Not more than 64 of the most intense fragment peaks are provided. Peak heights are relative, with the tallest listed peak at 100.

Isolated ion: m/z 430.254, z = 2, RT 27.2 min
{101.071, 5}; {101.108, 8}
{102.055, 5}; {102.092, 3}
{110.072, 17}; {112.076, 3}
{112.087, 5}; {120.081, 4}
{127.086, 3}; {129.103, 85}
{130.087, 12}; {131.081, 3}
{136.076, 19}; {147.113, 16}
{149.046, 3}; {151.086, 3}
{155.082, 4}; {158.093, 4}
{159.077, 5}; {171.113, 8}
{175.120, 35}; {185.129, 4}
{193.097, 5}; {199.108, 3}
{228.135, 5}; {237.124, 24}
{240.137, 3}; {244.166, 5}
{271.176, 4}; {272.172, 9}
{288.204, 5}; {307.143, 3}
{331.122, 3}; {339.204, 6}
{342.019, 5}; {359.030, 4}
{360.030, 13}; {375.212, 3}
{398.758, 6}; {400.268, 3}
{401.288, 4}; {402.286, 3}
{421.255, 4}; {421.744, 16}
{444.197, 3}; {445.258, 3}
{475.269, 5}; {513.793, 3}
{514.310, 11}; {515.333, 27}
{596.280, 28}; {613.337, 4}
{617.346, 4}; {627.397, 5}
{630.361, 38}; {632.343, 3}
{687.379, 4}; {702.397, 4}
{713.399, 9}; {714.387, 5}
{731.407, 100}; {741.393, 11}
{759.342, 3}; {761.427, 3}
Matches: {"KTDNLIR": "low, 50%", "KTDNLLR": "low, 50%"}
I/L variants: identical fragment masses.
Observed mass: 858.493 Da
Fragment matches (top candidate): y1 = 175.120, y2 = 288.204, y3 = 401.288, y4 = 515.333, y5 = 630.361, y6 = 731.407, y1-NH3 = 158.093, y2-NH3 = 271.176, y5-NH3 = 613.337, y6-H2O = 713.399, y6-NH3 = 714.387, a1 = 101.108, p-NH3++ = 421.744, imm. R-NH3 = 112.087

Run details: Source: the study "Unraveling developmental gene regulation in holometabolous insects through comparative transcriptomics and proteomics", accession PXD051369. Sample: Bombyx mori. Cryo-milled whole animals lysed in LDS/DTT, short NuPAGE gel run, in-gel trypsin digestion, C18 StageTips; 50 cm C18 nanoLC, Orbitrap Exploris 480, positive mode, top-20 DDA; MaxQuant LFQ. Sample details: material: whole animal; time: pupa, day 3 post-pupation; stage: pupa. Proteins were cut into peptides with trypsin. MS2 spectra: HCD, acquired on Orbitrap Exploris 480.